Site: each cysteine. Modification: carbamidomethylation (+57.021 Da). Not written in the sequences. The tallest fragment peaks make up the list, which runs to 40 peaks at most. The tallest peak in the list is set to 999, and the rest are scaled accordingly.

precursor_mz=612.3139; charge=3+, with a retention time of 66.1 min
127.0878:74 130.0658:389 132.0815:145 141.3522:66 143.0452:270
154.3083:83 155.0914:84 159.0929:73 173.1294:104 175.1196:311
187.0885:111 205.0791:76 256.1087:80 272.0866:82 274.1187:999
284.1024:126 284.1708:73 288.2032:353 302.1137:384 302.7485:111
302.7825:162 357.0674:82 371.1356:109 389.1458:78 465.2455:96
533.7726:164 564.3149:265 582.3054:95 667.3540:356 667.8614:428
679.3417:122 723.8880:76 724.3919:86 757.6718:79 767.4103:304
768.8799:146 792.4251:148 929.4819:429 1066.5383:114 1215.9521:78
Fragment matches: y1 +R (175.1196); y2 +I (288.2032); y4 +EF (564.3149); y5 +D (679.3417); y6 +L (792.4251); y7 +H (929.4819); y7²⁺ (465.2455); y8 +H (1066.5383); y8²⁺ (533.7726); y9²⁺ +P (582.3054); y11²⁺ +LG (667.3540); y13²⁺ +SI (767.4103); b2 +DW (302.1137); b3 +S (389.1458); b2-H2O (284.1024); b3-H2O (371.1356); a2 (274.1187); imm W (159.0929); y11²⁺ 13C (667.8614)
Plausible peptides:
* DWSILGPHHLDEFIR 0.99
Mods: none
Calculated mass: 1833.9162 Da
Precursor mass error: +2.0 ppm
Matched intensity: 67%
Cleavages seen: 11 of 14
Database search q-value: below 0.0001
Observed mass: 1833.920 Da

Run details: Sample source (organism): Drosophila melanogaster. Recorded for this sample: material: flight muscle. Proteolysis: trypsin. The instrument was Q Exactive HF, and the fragmentation method was HCD.